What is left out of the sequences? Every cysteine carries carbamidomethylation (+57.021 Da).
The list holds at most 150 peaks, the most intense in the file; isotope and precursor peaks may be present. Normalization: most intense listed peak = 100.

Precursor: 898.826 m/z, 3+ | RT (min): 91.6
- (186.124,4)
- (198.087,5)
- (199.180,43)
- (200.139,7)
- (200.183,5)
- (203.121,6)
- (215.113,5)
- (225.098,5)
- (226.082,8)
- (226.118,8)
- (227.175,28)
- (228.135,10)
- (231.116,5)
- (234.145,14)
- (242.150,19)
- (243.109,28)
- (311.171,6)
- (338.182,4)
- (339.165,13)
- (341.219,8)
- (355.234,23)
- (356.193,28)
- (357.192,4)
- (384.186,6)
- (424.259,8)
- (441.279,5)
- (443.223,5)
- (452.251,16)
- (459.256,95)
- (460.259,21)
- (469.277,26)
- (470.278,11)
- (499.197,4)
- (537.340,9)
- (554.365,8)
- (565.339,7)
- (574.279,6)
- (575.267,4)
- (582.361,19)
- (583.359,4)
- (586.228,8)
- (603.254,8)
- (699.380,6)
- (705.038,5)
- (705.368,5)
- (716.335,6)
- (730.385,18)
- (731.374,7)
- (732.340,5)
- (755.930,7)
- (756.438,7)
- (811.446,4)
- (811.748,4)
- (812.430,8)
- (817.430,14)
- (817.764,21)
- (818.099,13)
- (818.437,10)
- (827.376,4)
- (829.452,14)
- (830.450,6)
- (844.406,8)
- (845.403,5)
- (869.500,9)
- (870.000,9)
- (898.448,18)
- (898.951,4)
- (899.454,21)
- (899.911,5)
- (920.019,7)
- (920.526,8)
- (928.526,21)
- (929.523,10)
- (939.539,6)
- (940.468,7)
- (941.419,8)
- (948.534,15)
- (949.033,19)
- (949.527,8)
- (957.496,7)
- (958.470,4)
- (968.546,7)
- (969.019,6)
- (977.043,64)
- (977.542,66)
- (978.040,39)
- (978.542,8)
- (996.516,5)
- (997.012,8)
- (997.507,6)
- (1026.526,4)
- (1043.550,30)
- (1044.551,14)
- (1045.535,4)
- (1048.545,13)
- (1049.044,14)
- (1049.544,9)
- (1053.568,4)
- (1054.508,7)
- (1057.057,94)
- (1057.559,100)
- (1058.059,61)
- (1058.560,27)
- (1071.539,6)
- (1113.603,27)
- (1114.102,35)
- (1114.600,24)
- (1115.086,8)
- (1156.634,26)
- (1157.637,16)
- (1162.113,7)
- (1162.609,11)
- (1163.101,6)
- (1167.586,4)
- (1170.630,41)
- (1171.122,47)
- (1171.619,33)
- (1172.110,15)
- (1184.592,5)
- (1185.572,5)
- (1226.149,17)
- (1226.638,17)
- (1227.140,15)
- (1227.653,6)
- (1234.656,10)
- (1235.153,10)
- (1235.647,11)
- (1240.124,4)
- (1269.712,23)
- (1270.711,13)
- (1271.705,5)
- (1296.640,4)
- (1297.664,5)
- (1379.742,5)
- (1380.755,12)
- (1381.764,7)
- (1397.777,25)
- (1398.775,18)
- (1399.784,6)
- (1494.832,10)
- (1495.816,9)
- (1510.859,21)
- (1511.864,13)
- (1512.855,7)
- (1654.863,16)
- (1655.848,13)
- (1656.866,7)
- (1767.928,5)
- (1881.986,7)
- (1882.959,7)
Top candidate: ILQNLCGGTNIIQLLDVVRDPQSK
Match probability: 99%
Other contenders: none in contention
Mods: only the fixed ones | Chemical formula: C116H200N34O37S | Matched intensity: 77% | Backbone bonds with an ion: 20 of 23 | Protein match: non-specific serine/threonine protein kinase (Esi_0174_0014, D8LGL7) | Position in protein: 79-102
Fragment matches:
| m/z | ion |
|---|---|
| 234.145 | y2 |
| 459.256 | y4 |
| 574.279 | y5 |
| 730.385 | y6 |
| 829.452 | y7 |
| 928.526 | y8 |
| 1043.550 | y9 |
| 1156.634 | y10 |
| 1269.712 | y11 |
| 1397.777 | y12 |
| 1510.859 | y13 |
| 755.930 | y13++ |
| 869.500 | y15++ |
| 920.019 | y16++ |
| 948.534 | y17++ |
| 977.043 | y18++ |
| 1057.057 | y19++ |
| 1113.603 | y20++ |
| 1170.630 | y21++ |
| 1234.656 | y22++ |
| 227.175 | b2 |
| 355.234 | b3 |
| 469.277 | b4 |
| 582.361 | b5 |
| 1071.539 | b10 |
| 811.446 | y7-H2O |
| 812.430 | y7-NH3 |
| 1026.526 | y9-NH3 |
| 1380.755 | y12-NH3 |
| 939.539 | y17-H2O++ |
| 1048.545 | y19-NH3++ |
| 1162.113 | y21-NH3++ |
| 1226.149 | y22-NH3++ |
| 452.251 | b4-NH3 |
| 565.339 | b5-NH3 |
| 940.468 | b9-NH3 |
| 1054.508 | b10-NH3 |
| 1167.586 | b11-NH3 |
| 199.180 | a2 |
| 441.279 | a4 |
| 554.365 | a5 |
| 200.139 | internal NL-CO |
| 215.113 | internal QN-CO |
| 226.118 | internal PQ |
| 228.135 | internal NL |
| 242.150 | internal LQ |
| 243.109 | internal QN |
| 341.219 | internal NII |
| 356.193 | internal LQN |
| 200.183 | a2 isotope |
| 460.259 | y4 isotope |
| 470.278 | b4 isotope |
| 583.359 | b5 isotope |
| 756.438 | y13++ isotope |
| 830.450 | y7 isotope |
| 870.000 | y15++ isotope |
| 920.526 | y16++ isotope |
| 929.523 | y8 isotope |
| 949.033 | y17++ isotope |
| 949.527 | y17++ 2nd isotope |
| 977.542 | y18++ isotope |
| 978.040 | y18++ 2nd isotope |
| 978.542 | y18++ 3rd isotope |
| 1044.551 | y9 isotope |
| 1049.044 | y19-NH3++ isotope |
| 1049.544 | y19-NH3++ 2nd isotope |
| 1057.559 | y19++ isotope |
| 1058.059 | y19++ 2nd isotope |
| 1058.560 | y19++ 3rd isotope |
| 1114.102 | y20++ isotope |
| 1114.600 | y20++ 2nd isotope |
| 1157.637 | y10 isotope |
| 1162.609 | y21-NH3++ isotope |
| 1163.101 | y21-NH3++ 2nd isotope |
| 1171.122 | y21++ isotope |
| 1171.619 | y21++ 2nd isotope |
| 1235.153 | y22++ isotope |
| 1235.647 | y22++ 2nd isotope |
| 1270.711 | y11 isotope |
| 1271.705 | y11 2nd isotope |
| 1381.764 | y12-NH3 isotope |
| 1398.775 | y12 isotope |
| 1399.784 | y12 2nd isotope |
| 1511.864 | y13 isotope |
| 1512.855 | y13 2nd isotope |

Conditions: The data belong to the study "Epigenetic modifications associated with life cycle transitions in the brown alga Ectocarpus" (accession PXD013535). The biological source of the sample is Ectocarpus siliculosus. Experimental condition: strain: Ec32; material: histones from isolated nuclei; extract: acid-extracted histones, SDS-PAGE gel band, protease digest. Proteolysis was carried out with trypsin. Spectra were recorded on Q Exactive HF-X using HCD fragmentation.